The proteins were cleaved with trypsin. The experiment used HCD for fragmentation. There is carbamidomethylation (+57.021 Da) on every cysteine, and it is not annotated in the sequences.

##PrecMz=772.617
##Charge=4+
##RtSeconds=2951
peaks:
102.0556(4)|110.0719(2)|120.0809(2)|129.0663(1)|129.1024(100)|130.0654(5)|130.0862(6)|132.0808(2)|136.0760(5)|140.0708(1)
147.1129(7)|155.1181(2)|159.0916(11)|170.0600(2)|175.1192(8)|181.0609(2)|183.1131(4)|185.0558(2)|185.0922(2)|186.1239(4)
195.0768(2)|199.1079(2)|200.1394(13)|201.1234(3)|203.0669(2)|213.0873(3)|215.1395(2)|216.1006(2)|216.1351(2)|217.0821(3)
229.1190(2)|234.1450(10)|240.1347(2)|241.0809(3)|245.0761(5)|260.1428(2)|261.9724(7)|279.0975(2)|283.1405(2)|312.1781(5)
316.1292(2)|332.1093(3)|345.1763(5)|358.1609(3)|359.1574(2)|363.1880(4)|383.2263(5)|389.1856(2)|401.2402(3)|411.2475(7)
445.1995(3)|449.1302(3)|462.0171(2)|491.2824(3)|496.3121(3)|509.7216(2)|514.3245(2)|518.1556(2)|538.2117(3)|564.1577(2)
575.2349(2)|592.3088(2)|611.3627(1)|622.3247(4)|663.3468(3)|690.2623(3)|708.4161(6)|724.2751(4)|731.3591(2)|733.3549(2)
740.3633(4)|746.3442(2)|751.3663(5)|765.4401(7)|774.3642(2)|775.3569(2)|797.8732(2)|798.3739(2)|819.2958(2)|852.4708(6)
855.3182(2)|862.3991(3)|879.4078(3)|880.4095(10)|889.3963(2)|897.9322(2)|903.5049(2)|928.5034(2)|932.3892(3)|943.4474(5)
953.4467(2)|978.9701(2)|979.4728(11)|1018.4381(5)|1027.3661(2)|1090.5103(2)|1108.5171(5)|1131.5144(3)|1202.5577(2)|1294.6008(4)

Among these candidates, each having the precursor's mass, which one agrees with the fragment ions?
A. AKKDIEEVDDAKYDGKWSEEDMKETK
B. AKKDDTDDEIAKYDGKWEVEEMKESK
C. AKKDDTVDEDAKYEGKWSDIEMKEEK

Candidate B. Number of matched b and y ions: 4 for A, 23 for B and 5 for C.

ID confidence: confident
Peak annotations: y1 +K = 147.1129; y2 +S = 234.1450; y3 +E = 363.1880; y4 +K = 491.2824; y5 +M = 622.3247; y6 +E = 751.3663; y7 +E = 880.4095; y8 +V = 979.4728; y9 +E = 1108.5171; y10 +W = 1294.6008; y12^2+ +GK = 740.3633; y13^2+ +D = 797.8732; y14^2+ +Y = 879.4078; y15^2+ +K = 943.4474; y16^2+ +A = 978.9701; b2 +AK = 200.1394; b7 = 774.3642; b8 +D = 889.3963; b8^2+ = 445.1995; b9 +E = 1018.4381; b9^2+ = 509.7216; b10 +I = 1131.5144; b11 +A = 1202.5577; y1-H2O = 129.1024; y1-NH3 = 130.0862; y2-H2O = 216.1351; y3-H2O = 345.1763; y6-H2O = 733.3549; y7-H2O = 862.3991; y9-H2O = 1090.5103; y12-H2O^2+ = 731.3591; b2-NH3 = 183.1131; int. DDT = 332.1093; int. DEI = 358.1609; int. KDD = 359.1574; int. EMK = 389.1856; imm(E) = 102.0556; imm(Y) = 136.0760; imm(W) = 159.0916; y13^2+ iso1 = 798.3739